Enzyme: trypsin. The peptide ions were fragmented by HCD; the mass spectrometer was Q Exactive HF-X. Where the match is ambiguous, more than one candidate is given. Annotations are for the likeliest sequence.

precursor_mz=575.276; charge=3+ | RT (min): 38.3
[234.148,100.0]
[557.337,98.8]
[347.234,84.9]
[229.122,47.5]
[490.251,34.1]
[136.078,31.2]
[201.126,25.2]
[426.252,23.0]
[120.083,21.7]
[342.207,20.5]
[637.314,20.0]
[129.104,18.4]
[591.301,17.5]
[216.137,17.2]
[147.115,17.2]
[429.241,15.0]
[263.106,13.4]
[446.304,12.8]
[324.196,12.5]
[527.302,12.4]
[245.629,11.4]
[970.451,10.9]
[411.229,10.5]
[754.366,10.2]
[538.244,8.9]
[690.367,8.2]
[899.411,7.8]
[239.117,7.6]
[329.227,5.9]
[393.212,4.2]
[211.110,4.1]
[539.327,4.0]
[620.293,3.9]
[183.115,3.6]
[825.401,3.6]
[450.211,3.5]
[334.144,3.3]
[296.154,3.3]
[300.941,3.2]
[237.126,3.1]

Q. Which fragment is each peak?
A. 490.251 y_4; 245.629 y_4(2+); 591.301 y_5; 296.154 y_5(2+); 754.366 y_6; 825.401 y_7; 239.117 b_2; 538.244 b_5; 637.314 b_6; 899.411 b_8; 450.211 b_8(2+); 970.451 b_9; 426.252 y_4-CH4SO; 527.302 y_5-CH4SO; 690.367 y_6-CH4SO; 620.293 b_6-NH3; 334.144 int(FDA); 120.083 immonium F; 136.078 immonium Y

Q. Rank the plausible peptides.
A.
1. THNQGVFDAYTPAM[Oxidation]R	confident, 99%

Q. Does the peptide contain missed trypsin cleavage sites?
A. Missed cleavages: none.

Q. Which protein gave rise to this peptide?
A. Formate acetyltransferase (pflB, A0A2X0QM41, Brochothrix thermosphacta), residues 149 to 163 (not unique: other genes encoding it, 1).

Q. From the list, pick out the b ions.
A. b2, b5, b6, b8 and b9.

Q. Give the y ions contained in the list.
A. y4, y5, y6 and y7.